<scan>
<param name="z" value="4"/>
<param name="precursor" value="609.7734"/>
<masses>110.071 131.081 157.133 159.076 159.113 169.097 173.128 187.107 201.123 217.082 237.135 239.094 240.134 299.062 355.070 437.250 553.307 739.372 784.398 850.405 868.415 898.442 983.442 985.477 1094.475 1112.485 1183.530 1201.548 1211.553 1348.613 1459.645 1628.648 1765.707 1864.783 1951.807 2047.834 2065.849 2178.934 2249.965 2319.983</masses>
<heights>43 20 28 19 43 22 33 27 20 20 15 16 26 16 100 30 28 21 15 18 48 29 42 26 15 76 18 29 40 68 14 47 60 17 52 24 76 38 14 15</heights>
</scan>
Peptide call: VSALNSVHC[+47.9847]EHVEDEGESRYK
Match confidence: 0.85
Competing matches: something else (0.15)
Formula: C99H154N30O40S
Theoretical neutral mass: 2435.0659 Da
Bonds covered: 14 of 20
Source protein: Acetyl-CoA carboxylase 1 (ACACA, Q13085)
Protein positions: 1761-1781
Fragment assignments:
y4	553.307
y6	739.372
y7	868.415
y8	983.442
y9	1112.485
y10	1211.553
y11	1348.613
y13	1628.648
y14	1765.707
y15	1864.783
y16	1951.807
y17	2065.849
y18	2178.934
y19	2249.965
b2	187.107
y7-H2O	850.405
y9-H2O	1094.475
y12-H2O	1459.645
y17-H2O	2047.834
y20-NH3	2319.983
b2-H2O	169.097
b3-H2O	240.134
a2	159.113
int SA-CO	131.081
int SA	159.076
int ES	217.082
int VH	237.135
imm(H)	110.071

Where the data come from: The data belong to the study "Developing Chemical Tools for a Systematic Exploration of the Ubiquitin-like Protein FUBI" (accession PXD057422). This one is from Homo sapiens. Recorded for this sample: strain: HEK293T; material: cell lysate pulldown; extract: neutravidin affinity pulldown. Enzyme: trypsin. Instrument of acquisition: Orbitrap Exploris 480. These are deconvoluted peaks, so an ion of higher charge, the precursor included, can appear at its 1+ m/z.